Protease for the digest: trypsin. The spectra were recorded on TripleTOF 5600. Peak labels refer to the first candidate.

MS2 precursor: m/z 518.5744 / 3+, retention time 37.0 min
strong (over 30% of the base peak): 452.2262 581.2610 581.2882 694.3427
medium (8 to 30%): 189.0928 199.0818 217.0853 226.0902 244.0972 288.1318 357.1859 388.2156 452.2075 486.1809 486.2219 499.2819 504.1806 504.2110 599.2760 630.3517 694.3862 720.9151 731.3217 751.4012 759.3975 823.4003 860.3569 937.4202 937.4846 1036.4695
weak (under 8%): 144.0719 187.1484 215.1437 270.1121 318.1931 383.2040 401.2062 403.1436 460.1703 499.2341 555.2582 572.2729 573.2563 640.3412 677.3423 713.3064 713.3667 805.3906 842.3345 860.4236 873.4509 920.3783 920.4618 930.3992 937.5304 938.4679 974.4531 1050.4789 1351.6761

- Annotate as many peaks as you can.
  y5 581.2610, y6 694.3427, y4 452.2262, b8 860.3569, b6-H2O 599.2760, y8 937.4202, a2 189.0928, b2 217.0853, y7 823.4003, y6-CH4SO 630.3517, b7 731.3217, NE internal 244.0972, y7-CH4SO 759.3975, b5 504.1806, y4-CH4SO 388.2156, b5-H2O 486.1809, NELE internal 486.2219, b4 403.1436, b7-H2O 713.3064, ADTI internal 401.2062, b3-H2O 270.1121, y6-NH3 677.3423, b8-H2O 842.3345, y7-H2O 805.3906, y8-NH3 920.3783, y9 1050.4789

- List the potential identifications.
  {"DTADTINELESM[Oxidation]AK": "firm, 99%"}

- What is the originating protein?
  Putative methyltransferase PMT26 (Zm00014a_027506, A0A3L6DK46, Zea mays), residues 745 to 758; number of other genes with the same peptide: 2.